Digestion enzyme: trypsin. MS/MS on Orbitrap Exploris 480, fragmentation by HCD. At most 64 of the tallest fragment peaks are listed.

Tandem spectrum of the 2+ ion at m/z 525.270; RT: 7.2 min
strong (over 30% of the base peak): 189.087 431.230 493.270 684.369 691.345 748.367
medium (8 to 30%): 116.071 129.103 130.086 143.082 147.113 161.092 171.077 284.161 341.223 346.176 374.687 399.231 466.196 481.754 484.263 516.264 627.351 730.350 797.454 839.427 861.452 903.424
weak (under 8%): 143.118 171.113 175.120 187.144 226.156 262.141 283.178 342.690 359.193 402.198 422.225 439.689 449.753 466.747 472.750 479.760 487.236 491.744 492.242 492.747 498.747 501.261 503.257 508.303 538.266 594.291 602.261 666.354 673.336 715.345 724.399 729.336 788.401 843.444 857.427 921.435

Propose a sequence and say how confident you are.
STLGPKGM(+15.99)DK
Estimated probability: 99%

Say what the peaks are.
p-CH4SO(2+) at 493.27; y7 at 748.37; y8(2+) at 431.23; y7-CH4SO at 684.37; b2 at 189.09; y6 at 691.35; y7(2+) at 374.69; y8 at 861.45; a2 at 161.09; b3-H2O at 284.16; y8-CH4SO at 797.45; y8-CH4SO(2+) at 399.23; y1 at 147.11; y9(2+) at 481.75; p-H2O(2+) at 516.26; y1-H2O at 129.10; y4 at 466.20; y7-H2O at 730.35; y6(2+) at 346.18; b9 at 903.42; b9-CH4SO at 839.43; b2-H2O at 171.08; y1-NH3 at 130.09; int PK at 226.16; y9-CH4SO(2+) at 449.75; y2 at 262.14; b4 at 359.19; int LG-CO at 143.12; y4-CH4SO at 402.20; y7-CH4SO(2+) at 342.69; y8-H2O at 843.44; int GPK at 283.18; int LG at 171.11; y5 at 594.29; y8-H2O(2+) at 422.23; y9-H2O(2+) at 472.75; b8 at 788.40; b8-CH4SO at 724.40; y6-H2O at 673.34

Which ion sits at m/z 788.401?
m/z 788.401 is b8: the first 8 residues (STLGPKGM), charge 1+.

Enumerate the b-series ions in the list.
b2, b4, b8 and b9.

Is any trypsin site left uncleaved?
It contains 1, located after K6.

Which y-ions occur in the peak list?
y1, y2, y4, y5, y6, y7, y8 and y9.